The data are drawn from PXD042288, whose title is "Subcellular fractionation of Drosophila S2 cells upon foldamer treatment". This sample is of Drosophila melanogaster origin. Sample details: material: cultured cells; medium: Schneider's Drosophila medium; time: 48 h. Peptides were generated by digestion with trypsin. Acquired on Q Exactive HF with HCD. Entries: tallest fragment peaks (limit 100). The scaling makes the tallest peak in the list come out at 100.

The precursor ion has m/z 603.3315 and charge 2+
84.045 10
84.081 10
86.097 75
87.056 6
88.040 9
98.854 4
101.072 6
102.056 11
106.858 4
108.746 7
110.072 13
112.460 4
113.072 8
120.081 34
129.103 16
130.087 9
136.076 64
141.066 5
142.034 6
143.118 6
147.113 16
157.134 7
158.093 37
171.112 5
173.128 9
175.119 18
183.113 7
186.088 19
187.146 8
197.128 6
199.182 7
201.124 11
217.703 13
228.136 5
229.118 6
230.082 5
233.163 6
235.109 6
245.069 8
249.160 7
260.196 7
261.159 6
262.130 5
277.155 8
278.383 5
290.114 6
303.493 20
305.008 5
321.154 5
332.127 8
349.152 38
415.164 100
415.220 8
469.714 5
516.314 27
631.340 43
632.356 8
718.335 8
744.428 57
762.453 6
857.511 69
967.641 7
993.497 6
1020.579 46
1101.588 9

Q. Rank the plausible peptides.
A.
  NAYLIDLIDR (prob. 99%)

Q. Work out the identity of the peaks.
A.
86.10	L/I immonium
87.06	a1
88.04	D immonium
136.08	Y immonium
158.09	a2
175.12	y1
186.09	b2
201.12	int. ID-CO
229.12	int. ID
235.11	int. AY
249.16	int. YL-CO
277.16	int. YL
321.15	a3
332.13	b3-NH3
349.15	b3
516.31	y4
631.34	y5
744.43	y6
857.51	y7
1020.58	y8